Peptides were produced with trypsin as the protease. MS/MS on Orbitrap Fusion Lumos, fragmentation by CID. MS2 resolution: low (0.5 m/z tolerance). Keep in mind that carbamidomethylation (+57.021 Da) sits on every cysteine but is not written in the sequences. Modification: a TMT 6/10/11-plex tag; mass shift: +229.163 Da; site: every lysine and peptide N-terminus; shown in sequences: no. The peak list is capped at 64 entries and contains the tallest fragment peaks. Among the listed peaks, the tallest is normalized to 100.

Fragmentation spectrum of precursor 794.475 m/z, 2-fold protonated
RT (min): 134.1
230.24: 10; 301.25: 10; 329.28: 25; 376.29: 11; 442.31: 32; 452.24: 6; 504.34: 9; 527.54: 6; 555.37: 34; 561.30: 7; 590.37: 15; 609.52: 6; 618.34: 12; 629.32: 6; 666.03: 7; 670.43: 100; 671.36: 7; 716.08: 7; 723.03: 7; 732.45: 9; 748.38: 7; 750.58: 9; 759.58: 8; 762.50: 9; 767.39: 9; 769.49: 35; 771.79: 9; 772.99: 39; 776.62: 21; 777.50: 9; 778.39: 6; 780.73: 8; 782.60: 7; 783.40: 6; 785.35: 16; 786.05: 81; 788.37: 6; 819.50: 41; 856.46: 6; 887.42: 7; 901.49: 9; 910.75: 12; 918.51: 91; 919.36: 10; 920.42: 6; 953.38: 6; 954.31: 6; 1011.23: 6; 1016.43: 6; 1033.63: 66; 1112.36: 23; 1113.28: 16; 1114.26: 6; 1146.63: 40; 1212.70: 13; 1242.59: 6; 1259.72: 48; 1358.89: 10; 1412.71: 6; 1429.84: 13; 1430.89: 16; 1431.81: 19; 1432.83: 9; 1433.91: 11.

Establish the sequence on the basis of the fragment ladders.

The 2+ precursor ion, m/z 794.475, has neutral mass 1586.935 Da.

y-ion ladder, read starting at the C-terminus, from H2O plus a proton (19.018):
y1 376.29: +357.27 = K(+229.16)
y2 504.34: +128.05 = Q
y3 618.34: +114.00 = N
y4 732.45: +114.11 = N
y5 819.50: +87.05 = S
y6 918.51: +99.01 = V
y7 1033.63: +115.12 = D
y8 1146.63: +113.00 = L/I
y9 1259.72: +113.09 = L/I
Delta (MH+ - last y): 328.22 = V with the terminal +229.16

From a start of one proton (1.007), the b ions read from the N-terminal end:
b1 329.28: +328.27 = V with the terminal +229.16
b2 442.31: +113.03 = L/I
b3 555.37: +113.06 = L/I
b4 670.43: +115.06 = D
b5 769.49: +99.06 = V
b6 856.46: +86.97 = S
b? 1212.70: +356.24 = a gap (residues unknown)
Beyond the last b ion, up to the whole peptide (MH+, less water): 357.23 = K(+229.16)

With a calculated mass of 1586.940 Da, VLIDVSNNQK is the matched peptide. The ladders do not distinguish L from I.

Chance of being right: 0.99
Peak annotations:
mz,ion
301.25,a1
329.28,b1
376.29,y1
442.31,b2
504.34,y2
527.54,a3
555.37,b3
618.34,y3
670.43,b4
671.36,b4 isotope
732.45,y4
769.49,b5
785.35,parent-H2O++
819.50,y5
856.46,b6
901.49,y6-NH3
918.51,y6
919.36,y6 isotope
1016.43,y7-NH3
1033.63,y7
1146.63,y8
1212.70,b9
1242.59,y9-NH3
1259.72,y9